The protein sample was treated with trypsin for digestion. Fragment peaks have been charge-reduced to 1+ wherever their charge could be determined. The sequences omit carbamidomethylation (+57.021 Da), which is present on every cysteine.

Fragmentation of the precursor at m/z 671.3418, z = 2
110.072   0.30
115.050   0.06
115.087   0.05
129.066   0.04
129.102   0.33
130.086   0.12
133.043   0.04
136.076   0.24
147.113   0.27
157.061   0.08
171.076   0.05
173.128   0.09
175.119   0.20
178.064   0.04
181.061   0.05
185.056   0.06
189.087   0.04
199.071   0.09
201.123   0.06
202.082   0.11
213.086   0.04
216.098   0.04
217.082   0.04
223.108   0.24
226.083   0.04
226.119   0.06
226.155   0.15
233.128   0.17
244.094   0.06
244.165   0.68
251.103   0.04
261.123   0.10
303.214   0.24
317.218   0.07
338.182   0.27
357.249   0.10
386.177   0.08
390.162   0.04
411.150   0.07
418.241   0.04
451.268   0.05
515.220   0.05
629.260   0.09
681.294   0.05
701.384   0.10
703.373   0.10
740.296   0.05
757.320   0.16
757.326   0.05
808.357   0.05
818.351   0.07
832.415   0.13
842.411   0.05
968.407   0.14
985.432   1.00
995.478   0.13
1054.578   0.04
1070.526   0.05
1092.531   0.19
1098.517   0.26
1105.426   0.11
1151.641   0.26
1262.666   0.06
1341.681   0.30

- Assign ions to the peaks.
  - 147.113: y1+ +K
- 244.165: y2+ +P
- 357.249: y3+ +L
- 386.177: b3+ +RND
- 515.220: b4+ +E
- 629.260: b5+ +N
- 757.320: b6+ +Q
- 985.432: b8+ +ID
- 1098.517: b9+ +L
- 129.102: y1-H2O+
- 130.086: y1-NH3+
- 226.155: y2-H2O+
- 740.296: b6-NH3+
- 968.407: b8-NH3+
- 1070.526: a9+
- 1341.681: p+

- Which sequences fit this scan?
  RNDENQIDLPK (99%)

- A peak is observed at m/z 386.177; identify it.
  That peak, m/z 386.177, is b3+: the first 3 residues (RND), charge 1+.

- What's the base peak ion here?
  At m/z 985.432 the ion is b8+, which denotes the first 8 residues (RNDENQID), charge 1+.

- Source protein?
  SFRICE_012128 (SFRICE_012128, A0A2H1WIW9, Spodoptera frugiperda), residues 943 to 953; it is shared, with other genes numbering 1.